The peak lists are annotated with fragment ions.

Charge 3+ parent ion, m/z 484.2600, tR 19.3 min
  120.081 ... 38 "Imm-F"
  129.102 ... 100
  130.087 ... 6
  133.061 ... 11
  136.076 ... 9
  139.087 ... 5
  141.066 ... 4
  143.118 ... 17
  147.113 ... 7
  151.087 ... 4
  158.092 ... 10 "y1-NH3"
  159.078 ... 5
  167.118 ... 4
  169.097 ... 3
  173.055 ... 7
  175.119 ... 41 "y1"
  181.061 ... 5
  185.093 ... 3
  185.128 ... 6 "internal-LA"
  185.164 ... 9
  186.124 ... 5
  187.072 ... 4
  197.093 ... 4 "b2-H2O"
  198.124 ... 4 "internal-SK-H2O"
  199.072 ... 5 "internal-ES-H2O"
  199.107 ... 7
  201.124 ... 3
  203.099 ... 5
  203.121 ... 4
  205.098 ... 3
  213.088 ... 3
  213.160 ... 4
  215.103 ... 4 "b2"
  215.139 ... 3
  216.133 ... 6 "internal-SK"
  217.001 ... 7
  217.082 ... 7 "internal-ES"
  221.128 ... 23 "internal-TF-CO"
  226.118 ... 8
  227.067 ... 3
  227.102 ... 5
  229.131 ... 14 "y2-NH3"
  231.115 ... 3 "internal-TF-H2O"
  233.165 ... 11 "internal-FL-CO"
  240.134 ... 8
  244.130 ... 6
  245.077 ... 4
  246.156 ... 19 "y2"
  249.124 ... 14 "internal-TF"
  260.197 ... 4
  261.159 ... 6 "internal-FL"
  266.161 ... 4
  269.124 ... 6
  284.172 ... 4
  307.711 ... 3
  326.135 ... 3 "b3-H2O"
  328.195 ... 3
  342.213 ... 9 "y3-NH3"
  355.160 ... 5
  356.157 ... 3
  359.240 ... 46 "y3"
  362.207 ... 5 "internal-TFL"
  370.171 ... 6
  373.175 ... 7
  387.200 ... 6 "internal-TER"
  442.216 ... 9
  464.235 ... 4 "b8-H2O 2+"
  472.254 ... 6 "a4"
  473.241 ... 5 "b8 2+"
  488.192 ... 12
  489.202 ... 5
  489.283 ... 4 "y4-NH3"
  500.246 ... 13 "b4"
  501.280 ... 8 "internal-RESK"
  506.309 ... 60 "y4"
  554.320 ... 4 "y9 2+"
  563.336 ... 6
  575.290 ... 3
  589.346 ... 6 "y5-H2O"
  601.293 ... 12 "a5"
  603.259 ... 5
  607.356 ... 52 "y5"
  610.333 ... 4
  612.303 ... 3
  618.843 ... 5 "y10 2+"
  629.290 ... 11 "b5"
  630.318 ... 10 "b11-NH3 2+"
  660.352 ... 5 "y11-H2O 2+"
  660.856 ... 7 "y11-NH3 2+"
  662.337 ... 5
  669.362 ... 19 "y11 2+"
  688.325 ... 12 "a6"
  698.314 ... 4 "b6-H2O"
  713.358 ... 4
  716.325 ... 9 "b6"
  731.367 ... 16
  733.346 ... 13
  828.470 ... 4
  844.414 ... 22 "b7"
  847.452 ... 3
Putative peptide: (ac)-ATERESKTFLAR (0.99)
Modified residues: acetylation on the N-terminus | Elemental formula: C62H103N19O21 | Error: +0.4 ppm | Explained intensity: 57% | Stretches of unproven order: none

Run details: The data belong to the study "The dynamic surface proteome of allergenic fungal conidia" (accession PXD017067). Sample details: organism: Alternaria alternata; material: resting conidia. Digestion protease: trypsin. Recorded on Q Exactive.